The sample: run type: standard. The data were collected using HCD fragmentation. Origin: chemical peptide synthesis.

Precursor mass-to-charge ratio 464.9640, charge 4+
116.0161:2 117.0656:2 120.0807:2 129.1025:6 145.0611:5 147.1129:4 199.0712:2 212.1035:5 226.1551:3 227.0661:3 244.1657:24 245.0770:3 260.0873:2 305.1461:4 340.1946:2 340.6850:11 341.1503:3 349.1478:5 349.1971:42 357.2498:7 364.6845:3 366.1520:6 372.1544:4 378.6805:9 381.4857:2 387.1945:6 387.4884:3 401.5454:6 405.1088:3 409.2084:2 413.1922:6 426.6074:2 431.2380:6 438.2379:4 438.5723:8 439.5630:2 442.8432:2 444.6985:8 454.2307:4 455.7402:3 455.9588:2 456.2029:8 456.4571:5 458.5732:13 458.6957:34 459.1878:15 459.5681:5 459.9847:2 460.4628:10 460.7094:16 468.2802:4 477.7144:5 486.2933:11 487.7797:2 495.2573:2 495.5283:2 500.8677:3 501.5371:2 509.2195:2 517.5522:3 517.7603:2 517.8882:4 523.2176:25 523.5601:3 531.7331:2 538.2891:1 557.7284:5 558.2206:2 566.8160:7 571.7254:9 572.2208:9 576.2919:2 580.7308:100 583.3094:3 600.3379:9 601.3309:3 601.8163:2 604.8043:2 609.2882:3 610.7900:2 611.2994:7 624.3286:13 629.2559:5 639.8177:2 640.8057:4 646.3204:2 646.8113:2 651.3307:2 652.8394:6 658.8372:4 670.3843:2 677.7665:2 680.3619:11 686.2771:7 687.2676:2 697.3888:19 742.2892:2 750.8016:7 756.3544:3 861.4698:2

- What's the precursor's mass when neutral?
  Computed: 1855.827 Da. Method: (m/z − 1.00728) × 4.

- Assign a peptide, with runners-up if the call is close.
  * RNSHNFC(+57.02)EDPNEIPK (99%)

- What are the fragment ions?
  580.7308 (b9(2+)), 349.1971 (y6(2+)), 458.6957 (b7(2+)), 523.2176 (b8(2+)), 244.1657 (y2), 697.3888 (y6), 460.7094 (prec-NH3(4+)), 486.2933 (y4), 340.6850 (y6-NH3(2+)), 680.3619 (y6-NH3), 460.4628 (prec-H2O(4+)), 378.6805 (b6(2+)), 572.2208 (b9-NH3(2+)), 600.3379 (y5), 571.7254 (b9-H2O(2+)), 686.2771 (b11(2+)), 750.8016 (b12(2+)), 357.2498 (y3), 129.1025 (y1-H2O), 212.1035 (int PN), 629.2559 (b10(2+)), 349.1478 (b8(3+)), 305.1461 (b5(2+)), 147.1129 (y1), 454.2307 (int PNEI), 468.2802 (y4-H2O), 405.1088 (int C(+57.02)ED), 583.3094 (y5-NH3), 500.8677 (b12(3+)), 227.0661 (int ED-H2O), 756.3544 (b6), 387.4884 (b9(3+)), 609.2882 (b5), 226.1551 (y2-H2O), 245.0770 (int ED), 340.1946 (y6-H2O(2+)), 742.2892 (b12-NH3(2+)), 120.0807 (imm(F)), 677.7665 (b11-NH3(2+))

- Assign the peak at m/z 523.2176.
  The m/z 523.2176 peak is b8(2+), meaning the first 8 residues (RNSHNFCE), charge 2+.

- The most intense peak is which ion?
  The ion b9(2+) accounts for m/z 580.7308: the first 9 residues (RNSHNFCED), charge 2+.

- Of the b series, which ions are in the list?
  b5, b6, b7, b8, b9, b10, b11 and b12.